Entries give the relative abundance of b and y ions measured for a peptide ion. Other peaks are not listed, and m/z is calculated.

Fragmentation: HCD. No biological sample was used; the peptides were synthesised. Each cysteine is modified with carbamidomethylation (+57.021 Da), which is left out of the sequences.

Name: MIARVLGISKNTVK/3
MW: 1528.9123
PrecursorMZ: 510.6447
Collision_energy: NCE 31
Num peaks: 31
147.1128 24 y(1)+
236.6387 2 b(4)++
245.1318 9 b(2)+
246.1812 5 y(2)+
286.1729 4 b(5)++
295.1870 2 y(5)++
338.7030 14 y(6)++
342.7149 1 b(6)++
347.2289 2 y(3)+
371.2256 4 b(7)++
395.2451 3 y(7)++
423.7558 6 y(8)++
461.2718 9 y(4)+
472.2701 4 b(4)+
480.2979 2 y(9)++
571.3384 10 b(5)+
589.3668 8 y(5)+
592.3526 4 b(11)++
607.8826 3 y(11)++
642.8765 7 b(12)++
643.4012 100 y(12)++
676.3988 31 y(6)+
684.4225 9 b(6)+
692.4106 3 b(13)++
699.9432 60 y(13)++
741.4440 31 b(7)+
789.4828 2 y(7)+
846.5043 10 y(8)+
854.5281 12 b(8)+
941.5601 3 b(9)+
959.5884 1 y(9)+

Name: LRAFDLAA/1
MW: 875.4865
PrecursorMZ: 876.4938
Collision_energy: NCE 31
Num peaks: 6
270.1924 8 b(2)+
341.2296 3 b(3)+
488.2980 4 b(4)+
603.3250 100 b(5)+
716.4090 8 b(6)+
787.4461 10 b(7)+

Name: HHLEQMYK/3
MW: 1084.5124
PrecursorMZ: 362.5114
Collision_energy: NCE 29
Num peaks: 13
138.0662 5 b(2)++
147.1128 34 y(1)+
259.1295 12 b(4)++
275.1251 100 b(2)+
310.1761 36 y(2)+
323.1588 12 b(5)++
388.2092 18 b(3)+
441.2166 12 y(3)+
517.2518 14 b(4)+
569.2752 3 y(4)+
645.3104 12 b(5)+
698.3178 3 y(5)+
776.3508 2 b(6)+